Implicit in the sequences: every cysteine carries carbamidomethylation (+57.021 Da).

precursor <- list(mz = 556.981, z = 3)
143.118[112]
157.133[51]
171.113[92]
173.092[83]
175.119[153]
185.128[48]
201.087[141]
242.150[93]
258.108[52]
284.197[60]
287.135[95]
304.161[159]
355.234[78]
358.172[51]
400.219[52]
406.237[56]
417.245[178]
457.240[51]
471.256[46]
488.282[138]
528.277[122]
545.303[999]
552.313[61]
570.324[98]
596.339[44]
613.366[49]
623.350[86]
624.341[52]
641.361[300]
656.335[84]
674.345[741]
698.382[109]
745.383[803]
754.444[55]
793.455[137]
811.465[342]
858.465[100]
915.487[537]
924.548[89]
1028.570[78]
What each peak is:
  143.118 a2
  157.133 int. IA-CO
  171.113 b2
  173.092 int. AE-CO
  175.119 y1
  185.128 int. IA
  201.087 int. AE
  242.150 int. GIA
  258.108 int. AEG
  284.197 b3
  287.135 y2-NH3
  304.161 y2
  355.234 b4
  358.172 int. ASQA
  400.219 y3-NH3
  417.245 y3
  471.256 y4-NH3
  488.282 y4
  528.277 y5-NH3
  545.303 y5
  552.313 b6-H2O
  570.324 b6
  613.366 a7
  623.350 b7-H2O
  624.341 b7-NH3
  641.361 b7
  656.335 y6-H2O
  674.345 y6
  745.383 y7
  754.444 b8
  793.455 b9-H2O
  811.465 b9
  858.465 y8
  915.487 y9
  924.548 b10
  1028.570 y10
Possible sequences:
1. IGIASQALGLAEGALER (prob. 0.99)
Mods: none
Elemental formula: C72H125N21O24
Backbone bonds with an ion: 14 of 16
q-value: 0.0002
Residues the ladder does not order: I1-G2, S5-Q6

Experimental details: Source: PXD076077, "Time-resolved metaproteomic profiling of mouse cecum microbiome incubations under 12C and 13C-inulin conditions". The protease used was trypsin. Fragment spectra were generated by HCD and measured on Orbitrap Fusion.